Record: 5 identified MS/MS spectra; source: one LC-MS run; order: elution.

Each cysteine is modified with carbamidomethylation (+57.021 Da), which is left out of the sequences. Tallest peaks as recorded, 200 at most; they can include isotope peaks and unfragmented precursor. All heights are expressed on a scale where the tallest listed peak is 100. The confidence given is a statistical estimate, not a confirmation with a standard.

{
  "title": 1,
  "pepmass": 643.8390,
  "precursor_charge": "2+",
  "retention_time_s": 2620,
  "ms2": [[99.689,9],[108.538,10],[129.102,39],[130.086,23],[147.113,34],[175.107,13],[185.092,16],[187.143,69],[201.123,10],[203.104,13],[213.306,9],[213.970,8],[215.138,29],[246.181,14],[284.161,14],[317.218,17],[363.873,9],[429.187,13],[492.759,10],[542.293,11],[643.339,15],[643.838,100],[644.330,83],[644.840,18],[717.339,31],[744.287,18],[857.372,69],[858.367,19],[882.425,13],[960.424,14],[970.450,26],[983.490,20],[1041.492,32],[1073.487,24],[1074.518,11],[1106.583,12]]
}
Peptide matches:
1. RNDEDNIIAVK (prob. 99%)
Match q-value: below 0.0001
Ions assigned:
129.102  y1-H2O+
130.086  y1-NH3+
147.113  y1+
246.181  y2+
317.218  y3+
429.187  b7++
643.838  p++
744.287  b6+
857.372  b7+
970.450  b8+
1041.492  b9+

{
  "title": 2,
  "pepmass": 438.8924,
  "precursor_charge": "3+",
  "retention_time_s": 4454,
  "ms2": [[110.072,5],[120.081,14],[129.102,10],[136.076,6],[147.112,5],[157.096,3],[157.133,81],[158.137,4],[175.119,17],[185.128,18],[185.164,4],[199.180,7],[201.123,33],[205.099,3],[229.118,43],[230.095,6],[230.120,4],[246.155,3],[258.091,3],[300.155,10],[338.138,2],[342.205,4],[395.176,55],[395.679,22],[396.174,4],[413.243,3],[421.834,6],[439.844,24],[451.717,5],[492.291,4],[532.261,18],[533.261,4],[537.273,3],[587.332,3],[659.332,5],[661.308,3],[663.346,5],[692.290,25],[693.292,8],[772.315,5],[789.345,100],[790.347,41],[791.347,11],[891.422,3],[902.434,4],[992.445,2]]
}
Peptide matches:
1. ALDLIPCGYHR (prob. 99%)
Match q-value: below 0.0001
Ions assigned:
110.072  immonium H
136.076  immonium Y
157.133  a2+
158.137  a2+ 13C
175.119  y1+
185.128  b2+
201.123  internal-LD-CO
229.118  internal-LD
230.095  internal-PC-CO
230.120  internal-LD 13C
258.091  internal-PC
300.155  b3+
338.138  y5-NH3++
395.176  y6++
395.679  y6++ 13C
413.243  b4+
451.717  y7++
532.261  y4+
533.261  y4+ 13C
692.290  y5+
693.292  y5+ 13C
772.315  y6-NH3+
789.345  y6+
790.347  y6+ 13C
791.347  y6+ 13C2
902.434  y7+

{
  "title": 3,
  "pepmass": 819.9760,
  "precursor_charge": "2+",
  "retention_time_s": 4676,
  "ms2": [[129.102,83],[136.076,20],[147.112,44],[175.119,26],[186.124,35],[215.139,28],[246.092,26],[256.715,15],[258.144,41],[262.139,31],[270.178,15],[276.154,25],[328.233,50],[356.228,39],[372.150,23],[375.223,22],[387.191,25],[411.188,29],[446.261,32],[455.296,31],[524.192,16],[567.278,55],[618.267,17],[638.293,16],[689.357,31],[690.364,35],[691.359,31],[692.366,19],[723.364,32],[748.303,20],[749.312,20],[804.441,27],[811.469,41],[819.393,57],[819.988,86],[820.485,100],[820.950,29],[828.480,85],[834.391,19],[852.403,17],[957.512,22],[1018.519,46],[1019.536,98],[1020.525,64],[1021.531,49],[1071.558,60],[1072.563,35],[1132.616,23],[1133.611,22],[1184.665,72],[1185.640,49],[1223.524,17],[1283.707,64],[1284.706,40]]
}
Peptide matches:
1. GKGIVLNEPSVVALDK (prob. 99%)
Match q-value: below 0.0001
Ions assigned:
129.102  y1-H2O+
147.112  y1+
186.124  b2+
262.139  y2+
270.178  internal-GIV
328.233  a4+
356.228  b4+
375.223  y3+
446.261  y4+
455.296  b5+
811.469  b8+
828.480  y8+
957.512  y9+
1071.558  y10+
1072.563  y10+ 13C
1184.665  y11+
1283.707  y12+
1284.706  y12+ 13C

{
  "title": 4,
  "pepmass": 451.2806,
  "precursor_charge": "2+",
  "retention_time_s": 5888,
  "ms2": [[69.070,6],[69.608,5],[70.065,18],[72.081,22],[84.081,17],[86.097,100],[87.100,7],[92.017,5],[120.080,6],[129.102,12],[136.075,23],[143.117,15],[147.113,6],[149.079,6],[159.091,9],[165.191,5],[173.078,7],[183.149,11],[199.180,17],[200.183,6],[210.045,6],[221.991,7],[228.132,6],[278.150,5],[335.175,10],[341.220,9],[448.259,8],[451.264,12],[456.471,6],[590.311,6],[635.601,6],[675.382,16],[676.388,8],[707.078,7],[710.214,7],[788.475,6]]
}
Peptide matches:
1. ILNLLGMK (prob. 99%)
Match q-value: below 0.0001
Ions assigned:
84.081  immonium K-NH3
86.097  immonium L/I
87.100  immonium L/I 13C
129.102  y1-H2O+
147.113  y1+
199.180  a2+
200.183  a2+ 13C
278.150  y2+
335.175  y3+
341.220  b3+
448.259  y4+
675.382  y6+
676.388  y6+ 13C
788.475  y7+

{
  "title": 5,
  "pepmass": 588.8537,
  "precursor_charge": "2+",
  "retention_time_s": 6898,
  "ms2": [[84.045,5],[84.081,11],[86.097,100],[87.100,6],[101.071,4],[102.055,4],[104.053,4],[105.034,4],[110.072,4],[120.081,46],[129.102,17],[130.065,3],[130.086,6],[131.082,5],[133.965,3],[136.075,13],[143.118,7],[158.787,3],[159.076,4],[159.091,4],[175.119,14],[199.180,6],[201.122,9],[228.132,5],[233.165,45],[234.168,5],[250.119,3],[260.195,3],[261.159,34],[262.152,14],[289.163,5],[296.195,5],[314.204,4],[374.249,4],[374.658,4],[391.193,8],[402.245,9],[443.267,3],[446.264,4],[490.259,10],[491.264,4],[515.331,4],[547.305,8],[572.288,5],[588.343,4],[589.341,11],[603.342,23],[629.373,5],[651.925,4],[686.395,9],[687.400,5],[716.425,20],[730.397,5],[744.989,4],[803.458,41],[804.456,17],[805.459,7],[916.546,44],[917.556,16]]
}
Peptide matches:
1. FLLSLLVESR (prob. 99%)
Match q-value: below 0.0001
Ions assigned:
84.045  immonium E-H2O
86.097  immonium L/I
87.100  immonium L/I 13C
102.055  immonium E
120.081  immonium F
175.119  y1+
201.122  internal-LS
233.165  a2+
234.168  a2+ 13C
261.159  b2+
262.152  y2+
296.195  internal-LLS-H2O
314.204  internal-LLS
374.249  b3+
391.193  y3+
443.267  b4-H2O+
490.259  y4+
491.264  y4+ 13C
603.342  y5+
716.425  y6+
803.458  y7+
804.456  y7+ 13C
805.459  y7+ 13C2
916.546  y8+
917.556  y8+ 13C

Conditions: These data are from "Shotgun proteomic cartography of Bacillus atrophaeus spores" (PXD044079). Source organism: Bacillus atrophaeus ATCC 9372. Sample conditions: strain: ATCC 9372; material: spores; extract: SDS-PAGE single band, trypsin digest. The sample was digested using trypsin. The instrument used was Q Exactive HF.